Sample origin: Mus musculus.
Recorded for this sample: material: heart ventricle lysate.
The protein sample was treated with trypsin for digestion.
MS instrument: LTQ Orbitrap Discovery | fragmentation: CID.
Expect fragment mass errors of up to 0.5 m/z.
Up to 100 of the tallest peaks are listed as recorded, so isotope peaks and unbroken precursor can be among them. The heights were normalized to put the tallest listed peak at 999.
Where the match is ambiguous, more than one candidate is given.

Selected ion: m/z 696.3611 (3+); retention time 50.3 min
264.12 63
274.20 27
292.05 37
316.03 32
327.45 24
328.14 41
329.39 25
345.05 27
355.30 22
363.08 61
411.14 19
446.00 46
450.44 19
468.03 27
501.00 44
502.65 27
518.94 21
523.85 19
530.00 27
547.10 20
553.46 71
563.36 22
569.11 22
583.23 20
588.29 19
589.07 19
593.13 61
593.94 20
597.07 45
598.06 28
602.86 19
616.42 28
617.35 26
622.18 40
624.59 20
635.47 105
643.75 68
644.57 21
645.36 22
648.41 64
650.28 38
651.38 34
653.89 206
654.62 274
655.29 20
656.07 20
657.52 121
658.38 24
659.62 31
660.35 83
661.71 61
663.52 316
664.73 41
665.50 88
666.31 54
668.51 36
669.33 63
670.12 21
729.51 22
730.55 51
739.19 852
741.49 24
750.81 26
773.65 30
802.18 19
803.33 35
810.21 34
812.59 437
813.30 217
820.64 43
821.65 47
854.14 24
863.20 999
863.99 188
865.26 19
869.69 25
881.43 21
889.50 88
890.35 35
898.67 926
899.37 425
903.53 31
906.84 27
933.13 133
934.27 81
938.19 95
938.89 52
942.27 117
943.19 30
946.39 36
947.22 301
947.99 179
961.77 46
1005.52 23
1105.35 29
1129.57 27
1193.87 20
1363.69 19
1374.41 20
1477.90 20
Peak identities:
m/z 563.36: y4
m/z 553.46: y9++
m/z 597.07: y10++
m/z 653.89: y11++
m/z 1363.69: y12
m/z 739.19: y13++
m/z 812.59: y14++
m/z 863.20: y15++
m/z 898.67: y16++
m/z 942.27: y17++
m/z 292.05: b2
m/z 363.08: b3
m/z 889.50: y16-H2O++
m/z 933.13: y17-H2O++
m/z 264.12: a2
Candidate: [Carbamidomethyl]-M[Oxidation]SATFIGNSTAIQELFKR
Match probability: 0.90
Modified residues: carbamidomethylation on the N-terminus and oxidation on M1
Chemical formula: C91H147N25O29S
Calculated mass: 2086.0517 Da
Backbone bonds with an ion: 10 of 17
Measured neutral mass: 2086.061 Da